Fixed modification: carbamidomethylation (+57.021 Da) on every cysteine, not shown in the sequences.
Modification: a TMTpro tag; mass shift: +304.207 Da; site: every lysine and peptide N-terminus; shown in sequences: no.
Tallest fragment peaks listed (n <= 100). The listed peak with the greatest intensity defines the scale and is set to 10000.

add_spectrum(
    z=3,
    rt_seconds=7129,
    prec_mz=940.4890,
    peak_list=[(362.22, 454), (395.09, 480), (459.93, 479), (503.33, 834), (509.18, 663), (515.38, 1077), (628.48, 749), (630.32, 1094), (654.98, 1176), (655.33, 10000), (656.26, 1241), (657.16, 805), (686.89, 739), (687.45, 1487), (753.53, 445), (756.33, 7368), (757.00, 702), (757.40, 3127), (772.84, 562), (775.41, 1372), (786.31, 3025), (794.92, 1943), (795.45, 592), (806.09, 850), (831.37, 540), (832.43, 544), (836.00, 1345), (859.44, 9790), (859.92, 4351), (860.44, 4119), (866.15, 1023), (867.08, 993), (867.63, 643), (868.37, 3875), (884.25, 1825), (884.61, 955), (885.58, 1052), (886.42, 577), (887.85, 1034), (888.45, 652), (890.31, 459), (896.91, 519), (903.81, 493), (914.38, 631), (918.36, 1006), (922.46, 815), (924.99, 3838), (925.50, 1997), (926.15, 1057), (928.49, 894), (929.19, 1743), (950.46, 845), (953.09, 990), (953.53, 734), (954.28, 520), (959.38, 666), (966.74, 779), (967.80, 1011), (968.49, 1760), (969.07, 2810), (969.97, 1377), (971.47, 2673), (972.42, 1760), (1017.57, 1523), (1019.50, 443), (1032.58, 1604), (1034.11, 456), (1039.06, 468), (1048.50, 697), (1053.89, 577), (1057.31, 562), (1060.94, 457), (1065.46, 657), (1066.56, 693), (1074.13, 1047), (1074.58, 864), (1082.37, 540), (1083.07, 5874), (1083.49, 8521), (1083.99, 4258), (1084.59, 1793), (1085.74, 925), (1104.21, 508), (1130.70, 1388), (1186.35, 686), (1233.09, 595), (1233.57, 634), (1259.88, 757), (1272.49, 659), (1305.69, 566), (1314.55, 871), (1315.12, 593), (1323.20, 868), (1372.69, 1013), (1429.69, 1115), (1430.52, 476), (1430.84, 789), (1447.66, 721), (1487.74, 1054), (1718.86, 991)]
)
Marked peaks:
y3 +GYR	395.09
y5 +PY	655.33
y6 +T	756.33
y8 +SQ	971.47
y9 +L	1084.59
y12 +DTF	1447.66
b5	918.36
b6 +V	1017.57
b7 +L	1130.70
b8^2 +E	630.32
b9 +I	1372.69
b10 +D	1487.74
b11^2 +T	794.92
b12^2 +F	868.37
b13^2 +L	924.99
b14^2 +S	968.49
b15^2 +Q	1032.58
b16^2 +T	1083.49
b20^2	1323.20
y8-18	953.53
y9-18	1066.56
y12-18	1429.69
b12-17	1718.86
b12-18^2	859.44
b16-18^2	1074.13
y5 13C	656.26
y8 13C	972.42
y9 13C	1085.74
y12-18 13C	1430.52
Proposed peptide: LQADWVLEIDTFLSQTPYGYR
Conf.: confident, 99%
Modified residues: only the fixed ones
Formula: C125[13C]7H196N28[15N]2O38
Calculated monoisotopic mass: 2818.4502 Da
Error: -1.8 ppm
Bond coverage: 14 of 20
Protein: Glutaminyl-peptide cyclotransferase (QPCT, G7N9U7)
Neutral mass: 2818.445 Da

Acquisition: This one is from Macaca mulatta. Conditions of this sample: run type: fraction series; material: seminal fluid; mixed conditions: pre-THC, moderate THC, heavy THC and post-discontinuation samples plus pooled reference. Enzyme used for proteolysis: trypsin. The measurements were made on Orbitrap Fusion. MS2 resolution: low (0.5 m/z tolerance).